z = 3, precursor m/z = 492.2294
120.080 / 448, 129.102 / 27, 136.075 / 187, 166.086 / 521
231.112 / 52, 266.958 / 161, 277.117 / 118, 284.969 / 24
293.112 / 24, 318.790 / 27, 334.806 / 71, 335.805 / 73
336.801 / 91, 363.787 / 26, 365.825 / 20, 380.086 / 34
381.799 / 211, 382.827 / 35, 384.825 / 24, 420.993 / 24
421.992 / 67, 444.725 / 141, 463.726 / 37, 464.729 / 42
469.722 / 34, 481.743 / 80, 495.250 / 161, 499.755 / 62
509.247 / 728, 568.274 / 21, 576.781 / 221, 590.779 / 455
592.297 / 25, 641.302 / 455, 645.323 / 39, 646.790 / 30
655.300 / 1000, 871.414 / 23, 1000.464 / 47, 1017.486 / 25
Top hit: RRWYPEEYEF, 90%
Mods: none | Matched intensity: 64% | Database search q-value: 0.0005 | Protein: Oligoribonuclease, mitochondrial (REXO2, Q9Y3B8) | Organism: Homo sapiens | Observed mass: 1473.666 Da
Ions assigned:
  166.086 y1
  444.725 b6 2+
  1017.486 b7
  509.247 b7 2+
  590.779 b8 2+
  655.300 b9 2+
  277.117 y2-H2O
  645.323 b4-NH3
  871.414 b6-NH3
  1000.464 b7-NH3
  646.790 b9-NH3 2+
  293.112 EY internal
  120.080 imm. F
  136.075 imm. Y

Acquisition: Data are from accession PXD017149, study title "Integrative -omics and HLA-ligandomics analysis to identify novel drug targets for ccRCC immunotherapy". The sample derives from Homo sapiens. Experimental condition: material: tumor tissue; clinical group: clear cell renal cell carcinoma; extract: HLA class I peptides (W6/32 immunoprecipitation). No protease digestion was performed before the peptides were measured. For these measurements the instrument was LTQ Orbitrap and fragmentation was done by HCD.